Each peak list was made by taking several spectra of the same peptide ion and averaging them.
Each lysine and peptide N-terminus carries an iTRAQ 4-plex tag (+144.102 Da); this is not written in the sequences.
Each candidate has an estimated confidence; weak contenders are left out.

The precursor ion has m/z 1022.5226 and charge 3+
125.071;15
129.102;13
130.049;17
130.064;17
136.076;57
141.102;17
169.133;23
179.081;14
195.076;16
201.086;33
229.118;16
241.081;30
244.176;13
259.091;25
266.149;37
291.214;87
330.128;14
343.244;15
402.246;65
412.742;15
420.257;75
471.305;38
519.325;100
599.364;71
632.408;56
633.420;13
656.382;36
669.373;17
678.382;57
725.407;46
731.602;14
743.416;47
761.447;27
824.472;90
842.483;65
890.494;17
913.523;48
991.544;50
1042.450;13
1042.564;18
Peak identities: int(AE) = 201.086, int(EV) = 229.118, int(EE-H2O) = 241.081, b1 = 244.176, int(EE) = 259.091, y1 = 291.214, int(AEE) = 330.128, b2 = 343.244, y2-H2O = 402.246, y2 = 420.257, b3 = 471.305, y3 = 519.325, b4 = 599.364, y4 = 632.408, y4 iso1 = 633.420, b5 = 656.382, y11-H3PO4^2+ = 678.382, b6-H2O = 725.407, b6 = 743.416, y5 = 761.447, b7-H2O = 824.472, b7 = 842.483, y6 = 890.494, b8 = 913.523, y7 = 991.544, b9 = 1042.564
Call: VVQQGSVAEEVVENPVS[Phospho]VTEEIVEK (0.98)
Mods: phosphorylation on S17
Theoretical neutral mass: 3064.5461 Da
Matched intensity: 80%
Cleavages seen: 16 of 24
Order taken from the database: E10-V18

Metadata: organism=Plasmodium falciparum. The technique used to fragment the peptides was HCD.